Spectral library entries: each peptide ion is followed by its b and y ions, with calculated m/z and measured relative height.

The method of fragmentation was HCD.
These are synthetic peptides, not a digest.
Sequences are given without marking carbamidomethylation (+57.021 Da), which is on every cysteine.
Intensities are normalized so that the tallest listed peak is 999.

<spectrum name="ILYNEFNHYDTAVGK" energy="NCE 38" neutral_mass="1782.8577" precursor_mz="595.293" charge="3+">
<mz_array>147.113 204.134 227.175 303.203 374.240 445.722 475.287 576.278 590.314 640.799 697.820 753.378 779.352 890.437 1004.480 1151.548 1394.634</mz_array>
<intensity_array>243 999 242 300 84 66 135 35 122 23 39 159 49 128 75 46 23</intensity_array>
<annotation>"y1" "y2" "b2" "y3" "y4" "y8²⁺" "y5" "y10²⁺" "y6" "y11²⁺" "y12²⁺" "y7" "y13²⁺" "y8" "y9" "y10" "y12"</annotation>
</spectrum>

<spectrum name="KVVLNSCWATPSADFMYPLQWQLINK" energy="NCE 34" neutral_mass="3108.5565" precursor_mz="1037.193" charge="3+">
<mz_array>147.113 228.171 244.166 261.156 327.239 374.240 440.323 487.324 494.258 554.366 570.332 580.300 615.382 641.398 651.864 765.375 801.462 929.520 987.508 1042.604 1058.545 1139.657 1159.593 1302.720 1433.761 1529.742</mz_array>
<intensity_array>142 126 33 693 132 210 72 342 38 82 230 44 264 69 68 50 466 266 131 197 302 999 826 264 94 76</intensity_array>
<annotation>"y1" "b2" "y4²⁺" "y2" "b3" "y3" "b4" "y4" "b8²⁺" "b5" "y9²⁺" "b10²⁺" "y5" "b6" "y10²⁺" "b14²⁺" "y6" "y7" "b8" "y8" "b9" "y9" "b10" "y10" "y11" "b14"</annotation>
</spectrum>

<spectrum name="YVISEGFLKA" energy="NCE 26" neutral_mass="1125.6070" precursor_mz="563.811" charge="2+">
<mz_array>218.150 263.139 331.234 376.223 432.745 463.255 478.302 482.279 519.287 535.324 592.298 649.319 664.366 751.398 796.388 864.483 909.472 963.551</mz_array>
<intensity_array>70 544 28 49 48 13 13 6 5 72 7 4 73 408 17 999 14 72</intensity_array>
<annotation>"y2" "b2" "y3" "b3" "y8²⁺" "b4" "y4" "y9²⁺" "b9²⁺" "y5" "b5" "b6" "y6" "y7" "b7" "y8" "b8" "y9"</annotation>
</spectrum>

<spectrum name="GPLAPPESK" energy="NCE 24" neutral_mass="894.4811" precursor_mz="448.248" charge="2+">
<mz_array>147.113 155.081 234.145 268.166 279.150 339.203 371.211 419.737 436.255 460.240 557.293 628.330 662.351 741.414 749.383</mz_array>
<intensity_array>3 230 35 241 23 250 4 59 4 40 999 440 13 229 3</intensity_array>
<annotation>"y1" "b2" "y2" "b3" "y5²⁺" "b4" "y7²⁺" "y8²⁺" "b5" "y4" "y5" "y6" "b7" "y7" "b8"</annotation>
</spectrum>

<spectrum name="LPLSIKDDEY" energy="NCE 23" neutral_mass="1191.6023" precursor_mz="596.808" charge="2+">
<mz_array>182.081 211.144 311.124 324.228 411.260 426.151 441.750 491.740 506.271 524.344 540.266 541.178 652.439 669.273 767.466 782.357 869.389 882.493 982.473 1011.536 1079.526</mz_array>
<intensity_array>149 164 13 79 39 5 11 37 121 33 999 4 11 61 7 71 241 39 263 148 105</intensity_array>
<annotation>"y1" "b2" "y2" "b3" "b4" "y3" "b8²⁺" "y8²⁺" "b9²⁺" "b5" "y9²⁺" "y4" "b6" "y5" "b7" "y6" "y7" "b8" "y8" "b9" "y9"</annotation>
</spectrum>

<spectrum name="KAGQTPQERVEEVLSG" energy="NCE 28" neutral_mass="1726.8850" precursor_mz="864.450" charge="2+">
<mz_array>163.071 200.139 257.161 276.155 375.224 385.219 486.267 612.820 677.341 711.378 726.876 783.418 826.934 840.421 888.479 1017.521 1095.591 1224.633 1242.632 1343.680 1353.676 1528.760</mz_array>
<intensity_array>45 38 16 55 13 34 123 113 423 17 872 999 381 38 38 28 26 45 281 74 28 38</intensity_array>
<annotation>"y2" "b2" "b3" "y3" "y4" "b4" "b5" "b11²⁺" "b12²⁺" "b7" "b13²⁺" "b14²⁺" "b15²⁺" "b8" "y8" "y9" "b10" "b11" "y11" "y12" "b12" "y14"</annotation>
</spectrum>

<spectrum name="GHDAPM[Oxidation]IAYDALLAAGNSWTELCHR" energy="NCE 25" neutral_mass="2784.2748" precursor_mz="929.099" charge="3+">
<mz_array>175.119 195.088 310.115 312.178 381.152 472.209 501.235 544.229 544.751 579.748 585.293 630.283 636.290 665.802 692.832 701.320 714.335 728.350 738.324 757.862 763.869 809.361 815.383 849.923 892.917 972.424 988.968 1001.462 1024.486 1088.494 1202.537 1203.073 1259.559 1271.573 1296.104 1330.596 1384.657 1401.633 1514.717</mz_array>
<intensity_array>284 535 511 97 999 213 70 237 83 364 162 170 439 194 345 180 203 313 78 113 137 102 343 113 154 81 113 224 146 172 150 762 494 269 371 314 97 295 83</intensity_array>
<annotation>"y1" "b2" "b3" "y2" "b4" "y3" "y7²⁺" "b10²⁺" "y8²⁺" "b11²⁺" "y4" "y10²⁺" "b12²⁺" "y11²⁺" "b13²⁺" "y12²⁺" "y5" "b14²⁺" "b7" "y13²⁺" "b15²⁺" "b8" "y6" "y15²⁺" "b18²⁺" "b9" "y17²⁺" "y7" "y18²⁺" "y8" "y9" "y21²⁺" "y10" "b12" "y23²⁺" "y11" "b13" "y12" "y13"</annotation>
</spectrum>

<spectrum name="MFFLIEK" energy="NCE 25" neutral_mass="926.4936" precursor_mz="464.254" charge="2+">
<mz_array>147.113 276.155 279.116 325.200 389.239 398.734 426.185 502.324 539.269 649.392 796.460</mz_array>
<intensity_array>84 77 179 10 104 30 41 118 15 999 635</intensity_array>
<annotation>"y1" "y2" "b2" "y5²⁺" "y3" "y6²⁺" "b3" "y4" "b4" "y5" "y6"</annotation>
</spectrum>

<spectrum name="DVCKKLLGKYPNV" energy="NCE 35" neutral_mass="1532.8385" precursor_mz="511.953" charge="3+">
<mz_array>118.086 215.103 232.129 329.182 372.707 375.133 395.727 429.249 457.760 492.245 516.316 521.807 580.364 603.339 620.340 631.323 651.866 660.379 677.362 708.887 744.407 790.446 857.491 903.530 914.513 1031.625 1042.608 1205.671</mz_array>
<intensity_array>440 430 245 999 169 181 22 116 20 292 54 184 90 535 69 192 293 337 405 136 180 184 82 64 45 62 38 38</intensity_array>
<annotation>"y1" "b2" "y2" "y3" "b6²⁺" "b3" "y7²⁺" "b7²⁺" "b8²⁺" "y4" "y9²⁺" "b9²⁺" "y10²⁺" "b10²⁺" "y5" "b5" "b11²⁺" "y11²⁺" "y6" "b12²⁺" "b6" "y7" "b7" "y8" "b8" "y9" "b9" "b10"</annotation>
</spectrum>

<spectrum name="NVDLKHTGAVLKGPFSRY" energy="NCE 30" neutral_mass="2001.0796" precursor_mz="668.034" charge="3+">
<mz_array>182.081 214.119 329.146 335.171 338.182 363.682 404.719 425.214 427.730 433.230 442.230 468.749 484.272 518.283 533.806 569.324 570.325 572.283 574.825 597.835 638.872 648.359 667.383 669.336 716.888 726.357 780.936 808.431 837.478 854.452 865.453 894.991 936.490 944.526 967.536 1035.558 1066.604 1137.641 1148.642 1194.663 1276.737 1295.711 1432.770</mz_array>
<intensity_array>42 280 223 45 13 25 6 31 206 15 50 84 77 170 31 15 9 32 114 48 179 116 265 300 423 999 179 20 105 304 12 379 65 7 126 102 19 7 102 37 8 28 15</intensity_array>
<annotation>"y1" "b2" "b3" "y5²⁺" "y2" "y6²⁺" "b7²⁺" "y3" "y7²⁺" "b8²⁺" "b4" "b9²⁺" "y8²⁺" "b10²⁺" "y9²⁺" "y10²⁺" "b5" "y4" "b11²⁺" "y11²⁺" "b12²⁺" "y12²⁺" "b13²⁺" "y5" "y13²⁺" "y6" "y14²⁺" "b7" "y15²⁺" "y7" "b8" "y16²⁺" "b9" "y17²⁺" "y8" "b10" "y9" "y10" "b11" "y11" "b12" "y12" "y13"</annotation>
</spectrum>

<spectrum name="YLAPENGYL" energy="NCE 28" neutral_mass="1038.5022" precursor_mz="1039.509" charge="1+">
<mz_array>277.155 348.192 466.230 692.325 745.352 763.362</mz_array>
<intensity_array>76 44 64 999 86 243</intensity_array>
<annotation>"b2" "b3" "y4" "y6" "b7" "y7"</annotation>
</spectrum>

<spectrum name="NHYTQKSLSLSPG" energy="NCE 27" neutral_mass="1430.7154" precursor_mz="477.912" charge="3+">
<mz_array>173.092 252.109 260.124 415.172 430.206 486.749 516.220 530.265 573.324 586.807 630.323 644.279 678.849 772.374 859.406</mz_array>
<intensity_array>999 148 112 53 13 29 16 55 39 42 74 67 18 12 22</intensity_array>
<annotation>"y2" "b2" "y3" "b3" "b7²⁺" "b8²⁺" "b4" "b9²⁺" "y6" "b10²⁺" "b11²⁺" "b5" "b12²⁺" "b6" "b7"</annotation>
</spectrum>

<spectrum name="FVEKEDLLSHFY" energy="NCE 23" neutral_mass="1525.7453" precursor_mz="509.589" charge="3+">
<mz_array>182.081 247.144 277.124 317.166 329.150 333.666 374.679 376.187 390.208 431.221 466.208 487.763 512.243 531.279 553.241 576.290 599.809 633.324 640.812 666.325 673.343 690.346 748.351 779.409 861.435 894.436 974.519 1023.478 1061.551 1151.573</mz_array>
<intensity_array>53 225 2 7 68 104 75 13 19 94 37 36 1 4 348 64 99 12 999 270 54 365 127 31 172 13 4 21 10 2</intensity_array>
<annotation>"y1" "b2" "y4²⁺" "b5²⁺" "y2" "y5²⁺" "b6²⁺" "b3" "y6²⁺" "b7²⁺" "y3" "b8²⁺" "y8²⁺" "b9²⁺" "y4" "y9²⁺" "b10²⁺" "b5" "y10²⁺" "y5" "b11²⁺" "y11²⁺" "b6" "y6" "b7" "y7" "b8" "y8" "b9" "y9"</annotation>
</spectrum>